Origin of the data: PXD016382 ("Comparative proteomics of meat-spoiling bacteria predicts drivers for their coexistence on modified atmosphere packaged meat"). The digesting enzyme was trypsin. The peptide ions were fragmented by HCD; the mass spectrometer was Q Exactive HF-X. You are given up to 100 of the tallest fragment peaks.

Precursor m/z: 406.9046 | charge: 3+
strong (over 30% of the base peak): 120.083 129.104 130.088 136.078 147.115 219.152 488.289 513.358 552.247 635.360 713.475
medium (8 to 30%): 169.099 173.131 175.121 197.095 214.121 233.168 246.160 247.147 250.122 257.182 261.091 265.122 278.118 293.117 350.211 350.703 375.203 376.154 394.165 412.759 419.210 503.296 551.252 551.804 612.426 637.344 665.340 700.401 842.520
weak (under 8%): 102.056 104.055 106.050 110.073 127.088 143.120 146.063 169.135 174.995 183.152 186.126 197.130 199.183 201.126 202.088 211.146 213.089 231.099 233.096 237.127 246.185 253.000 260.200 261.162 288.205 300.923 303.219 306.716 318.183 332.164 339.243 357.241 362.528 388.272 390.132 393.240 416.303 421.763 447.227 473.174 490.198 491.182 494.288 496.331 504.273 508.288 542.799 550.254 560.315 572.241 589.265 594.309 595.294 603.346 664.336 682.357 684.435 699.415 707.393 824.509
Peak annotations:
- y1+, 175.121
- y2+, 303.219
- y3+, 416.303
- y4+, 513.358
- y4++, 257.182
- y5+, 612.426
- y5++, 306.716
- y6+, 713.475
- y6++, 357.241
- y7+, 842.520
- y7++, 421.763
- y8++, 503.296
- y9++, 560.315
- b2+, 214.121
- y4-NH3+, 496.331
- y7-H2O+, 824.509
- y7-H2O++, 412.759
- y8-H2O++, 494.288
- y9-NH3++, 551.804
- b2-NH3+, 197.095
- b5-H2O+, 589.265
- a2+, 186.126
- internal PLK, 339.243
- internal YET-H2O, 376.154
- internal YET, 394.165
- immonium E, 102.056
- immonium Y, 136.078
ID: VNYETVPLKR
Certainty: confident
Calculated mass: 1217.6768 Da
Precursor error: +12.4 ppm
Share of listed intensity explained: 31%
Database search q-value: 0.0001
Precursor neutral mass: 1217.692 Da
Residues the ladder does not order: none